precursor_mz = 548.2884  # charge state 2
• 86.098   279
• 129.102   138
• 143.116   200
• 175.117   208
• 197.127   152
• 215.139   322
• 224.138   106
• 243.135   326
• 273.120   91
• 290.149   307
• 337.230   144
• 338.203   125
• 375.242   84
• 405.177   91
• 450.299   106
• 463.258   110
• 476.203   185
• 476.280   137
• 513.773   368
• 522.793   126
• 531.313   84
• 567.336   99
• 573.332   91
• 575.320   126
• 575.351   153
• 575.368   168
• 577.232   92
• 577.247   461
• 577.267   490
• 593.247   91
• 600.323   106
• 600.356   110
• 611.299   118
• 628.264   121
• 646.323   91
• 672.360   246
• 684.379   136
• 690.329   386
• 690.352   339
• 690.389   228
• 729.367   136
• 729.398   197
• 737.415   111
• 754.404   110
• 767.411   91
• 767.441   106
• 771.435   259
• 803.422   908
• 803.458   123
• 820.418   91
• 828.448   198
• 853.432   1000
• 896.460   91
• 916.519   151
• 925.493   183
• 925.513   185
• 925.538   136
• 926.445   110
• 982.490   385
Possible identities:
#1 LEYDVTVTR (99%)
PTMs: none; Calculated monoisotopic mass: 1094.5608 Da; Share of listed intensity explained: 29%; Bonds covered: 8 of 8; Protein match: Pleckstrin homology domain-containing family A member 5 (PLEKHA5, Q9HAU0); Organism: Homo sapiens; Observed mass: 1094.562 Da
Fragment ions:
853.432	y(7)
982.490	y(8)
243.135	b(2)
215.139	a(2)
86.098	imm L/I
672.360	y(6)-H2O
690.389	y(6)
175.117	y(1)
575.351	y(5)
476.280	y(4)
820.418	b(7)
375.242	y(3)

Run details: The material is from Homo sapiens. The sample was digested using trypsin. The peptides were measured on TripleTOF 5600.